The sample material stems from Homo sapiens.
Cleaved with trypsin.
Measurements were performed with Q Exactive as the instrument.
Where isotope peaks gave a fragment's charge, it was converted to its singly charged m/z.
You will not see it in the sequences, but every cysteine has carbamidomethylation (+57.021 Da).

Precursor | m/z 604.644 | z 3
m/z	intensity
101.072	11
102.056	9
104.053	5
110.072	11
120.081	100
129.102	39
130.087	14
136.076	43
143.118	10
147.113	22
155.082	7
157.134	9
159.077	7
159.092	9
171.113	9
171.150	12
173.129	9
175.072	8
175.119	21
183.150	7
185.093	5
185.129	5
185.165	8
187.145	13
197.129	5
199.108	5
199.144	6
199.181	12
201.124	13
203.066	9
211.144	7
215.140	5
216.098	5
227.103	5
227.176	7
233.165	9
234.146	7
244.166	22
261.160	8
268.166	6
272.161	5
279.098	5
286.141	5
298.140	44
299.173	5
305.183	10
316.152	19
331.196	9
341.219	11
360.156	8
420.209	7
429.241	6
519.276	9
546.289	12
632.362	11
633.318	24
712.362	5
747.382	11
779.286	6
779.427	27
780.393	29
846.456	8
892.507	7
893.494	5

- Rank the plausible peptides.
  IGQSALYDALFSSQSPK
How sure: confident, 99%
Competing matches: -

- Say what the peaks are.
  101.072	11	Imm-Q
102.056	9	?
104.053	5	?
110.072	11	?
120.081	100	Imm-F
129.102	39	y1-H2O+
130.087	14	y1-NH3+
136.076	43	Imm-Y
143.118	10	a2+
147.113	22	y1+
155.082	7	?
157.134	9	?
159.077	7	?
159.092	9	?
171.113	9	b2+
171.150	12	?
173.129	9	?
175.072	8	?
175.119	21	?
183.150	7	?
185.093	5	?
185.129	5	?
185.165	8	?
187.145	13	?
197.129	5	?
199.108	5	?
199.144	6	?
199.181	12	?
201.124	13	?
203.066	9	?
211.144	7	?
215.140	5	?
216.098	5	?
227.103	5	?
227.176	7	?
233.165	9	?
234.146	7	?
244.166	22	y2+
261.160	8	?
268.166	6	?
272.161	5	int. SAL
279.098	5	?
286.141	5	?
298.140	44	?
299.173	5	b3+
305.183	10	?
316.152	19	?
331.196	9	y3+
341.219	11	?
360.156	8	?
420.209	7	?
429.241	6	?
519.276	9	?
546.289	12	y5+
632.362	11	?
633.318	24	y6+
712.362	5	?
747.382	11	?
779.286	6	?
779.427	27	?
780.393	29	y7+
846.456	8	?
892.507	7	?
893.494	5	?

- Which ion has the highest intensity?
  The peak at m/z 120.081 is the ion Imm-F, which here means the immonium ion of phenylalanine.

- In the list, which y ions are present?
  y1, y2, y3, y5, y6 and y7.

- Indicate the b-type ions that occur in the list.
  b2 and b3.

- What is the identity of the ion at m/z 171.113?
  mz=171.113; ion=b2+; description=the first 2 residues (IG), charge 1+